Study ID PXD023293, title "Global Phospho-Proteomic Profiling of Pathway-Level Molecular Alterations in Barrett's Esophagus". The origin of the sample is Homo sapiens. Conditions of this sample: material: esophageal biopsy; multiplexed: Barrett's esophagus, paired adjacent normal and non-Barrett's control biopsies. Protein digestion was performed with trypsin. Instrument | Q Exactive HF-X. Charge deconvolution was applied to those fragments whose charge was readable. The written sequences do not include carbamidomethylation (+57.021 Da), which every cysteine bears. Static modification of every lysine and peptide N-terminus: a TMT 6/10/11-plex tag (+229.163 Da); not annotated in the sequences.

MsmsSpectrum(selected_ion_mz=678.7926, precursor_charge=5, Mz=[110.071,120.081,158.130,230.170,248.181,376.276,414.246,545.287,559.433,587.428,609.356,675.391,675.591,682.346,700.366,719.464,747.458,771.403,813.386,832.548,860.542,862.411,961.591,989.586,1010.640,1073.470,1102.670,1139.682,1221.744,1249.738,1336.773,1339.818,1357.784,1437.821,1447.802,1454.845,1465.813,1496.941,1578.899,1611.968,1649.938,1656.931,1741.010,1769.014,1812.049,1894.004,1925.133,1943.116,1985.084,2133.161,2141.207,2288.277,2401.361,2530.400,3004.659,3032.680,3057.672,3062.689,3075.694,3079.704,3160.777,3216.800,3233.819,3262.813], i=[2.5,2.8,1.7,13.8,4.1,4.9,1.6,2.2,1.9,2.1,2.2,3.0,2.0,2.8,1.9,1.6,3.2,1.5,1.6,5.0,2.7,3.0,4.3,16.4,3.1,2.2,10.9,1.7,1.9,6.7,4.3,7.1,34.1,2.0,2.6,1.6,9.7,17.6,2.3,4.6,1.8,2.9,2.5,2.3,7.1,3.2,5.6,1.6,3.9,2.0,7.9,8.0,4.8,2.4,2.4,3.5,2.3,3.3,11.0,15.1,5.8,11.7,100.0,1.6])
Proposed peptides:
#1 KCLELFSELAEDKENYKK (firm)
PTMs: only the fixed ones
Chemical formula: C139[13C]20H258N29[15N]5O43S
Calculated mass: 3388.9290 Da
Matched intensity: 42%
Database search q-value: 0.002
Neutral mass: 3388.927 Da
Peak labels: 120.08 = immonium F | 230.17 = tag ion | 376.28 = y1 | 559.43 = a1 | 587.43 = b1 | 675.39 = parent-NH3⁵⁺ | 675.59 = parent-NH3⁵⁺ M+1 | 719.46 = a2 | 747.46 = b2 | 832.55 = a3 | 860.54 = b3 | 961.59 = a4 | 989.59 = b4 | 1010.64 = y4 | 1102.67 = b5 | 1139.68 = y5 | 1221.74 = a6 | 1249.74 = b6 | 1336.77 = b7 | 1437.82 = a8 | 1447.80 = b8-H2O | 1465.81 = b8 | 1496.94 = y6 | 1578.90 = b9 | 1611.97 = y7 | 1649.94 = b10 | 1741.01 = y8 | 1812.05 = y9 | 1894.00 = b12 | 1925.13 = y10 | 2141.21 = y12 | 2288.28 = y13 | 2401.36 = y14 | 2530.40 = y15